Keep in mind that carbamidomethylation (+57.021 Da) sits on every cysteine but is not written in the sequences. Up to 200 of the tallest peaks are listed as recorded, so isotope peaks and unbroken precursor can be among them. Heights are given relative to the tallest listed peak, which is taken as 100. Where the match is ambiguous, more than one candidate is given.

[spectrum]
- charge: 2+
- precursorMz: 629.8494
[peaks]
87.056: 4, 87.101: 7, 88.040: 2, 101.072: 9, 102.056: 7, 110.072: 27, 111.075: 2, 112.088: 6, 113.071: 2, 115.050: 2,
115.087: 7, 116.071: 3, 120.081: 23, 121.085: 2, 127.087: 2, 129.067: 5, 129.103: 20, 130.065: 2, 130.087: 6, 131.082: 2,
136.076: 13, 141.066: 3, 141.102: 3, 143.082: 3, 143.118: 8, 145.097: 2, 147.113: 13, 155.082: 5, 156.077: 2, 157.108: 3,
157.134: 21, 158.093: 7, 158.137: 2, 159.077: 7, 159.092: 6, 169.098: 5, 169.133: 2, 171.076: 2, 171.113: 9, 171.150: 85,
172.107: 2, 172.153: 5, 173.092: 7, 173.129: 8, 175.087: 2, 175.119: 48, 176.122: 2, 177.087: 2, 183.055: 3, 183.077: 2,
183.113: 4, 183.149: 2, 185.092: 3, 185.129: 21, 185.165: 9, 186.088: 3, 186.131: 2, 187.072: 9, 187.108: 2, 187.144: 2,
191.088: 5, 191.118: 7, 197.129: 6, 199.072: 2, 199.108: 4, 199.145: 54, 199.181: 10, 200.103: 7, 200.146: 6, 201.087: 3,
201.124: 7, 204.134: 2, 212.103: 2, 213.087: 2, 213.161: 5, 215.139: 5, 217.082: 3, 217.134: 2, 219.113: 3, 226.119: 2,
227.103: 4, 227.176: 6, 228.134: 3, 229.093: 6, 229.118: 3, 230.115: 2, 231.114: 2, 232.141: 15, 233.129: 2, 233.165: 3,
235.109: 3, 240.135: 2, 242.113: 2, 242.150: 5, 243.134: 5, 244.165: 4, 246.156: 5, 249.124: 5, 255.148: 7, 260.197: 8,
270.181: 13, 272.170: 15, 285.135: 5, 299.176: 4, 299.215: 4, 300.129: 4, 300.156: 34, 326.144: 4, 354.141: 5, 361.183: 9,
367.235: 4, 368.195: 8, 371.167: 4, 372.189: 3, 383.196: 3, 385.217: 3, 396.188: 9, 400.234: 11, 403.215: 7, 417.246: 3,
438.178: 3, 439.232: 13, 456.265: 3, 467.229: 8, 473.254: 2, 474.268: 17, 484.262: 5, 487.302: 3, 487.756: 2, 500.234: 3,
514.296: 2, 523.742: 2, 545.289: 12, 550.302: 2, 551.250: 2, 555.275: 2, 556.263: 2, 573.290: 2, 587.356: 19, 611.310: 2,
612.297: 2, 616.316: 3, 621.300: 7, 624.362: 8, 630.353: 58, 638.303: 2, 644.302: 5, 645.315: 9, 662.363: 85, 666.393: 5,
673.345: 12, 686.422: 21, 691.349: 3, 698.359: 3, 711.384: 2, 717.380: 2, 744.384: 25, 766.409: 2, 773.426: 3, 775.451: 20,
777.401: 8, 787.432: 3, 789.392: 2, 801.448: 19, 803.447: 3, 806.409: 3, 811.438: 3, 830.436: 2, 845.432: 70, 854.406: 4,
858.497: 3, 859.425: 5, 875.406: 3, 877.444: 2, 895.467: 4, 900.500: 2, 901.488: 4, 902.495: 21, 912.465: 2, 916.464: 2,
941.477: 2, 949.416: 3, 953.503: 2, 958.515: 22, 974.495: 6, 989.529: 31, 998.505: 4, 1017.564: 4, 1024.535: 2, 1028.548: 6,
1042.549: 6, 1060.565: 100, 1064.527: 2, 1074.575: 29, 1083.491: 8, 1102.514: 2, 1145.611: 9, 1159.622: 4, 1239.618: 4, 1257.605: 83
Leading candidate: VVASTDVLLEGR, probability 0.90
Modified residues: none; Molecular formula: C54H95N15O19; Backbone bonds with an ion: 10 of 11; Protein: Thiamine-monophosphate kinase (thiL, A0ABY3YXF4); Neutral mass: 1257.684 Da; Order not fixed by the main ion series: none
Assignments:
mz,ion
88.040,imm D
102.056,imm E
112.088,imm R-NH3
157.108,y1-H2O
158.093,y1-NH3
171.150,a2
172.153,a2 13C
175.119,y1
176.122,y1 13C
199.145,b2
200.146,b2 13C
232.141,y2
270.181,b3
300.156,internal LEG
361.183,y3
474.268,y4
555.275,b6-H2O
573.290,b6
587.356,y5
686.422,y6
801.448,y7
902.495,y8
989.529,y9
1042.549,y10-H2O
1060.565,y10

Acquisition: The sample derives from Streptomyces rimosus subsp. rimosus. Sample conditions: material: cells. The protease used was trypsin. These spectra were measured on Q Exactive HF. Multiply charged fragments may be listed at their singly charged m/z, since the data were charge-deconvoluted.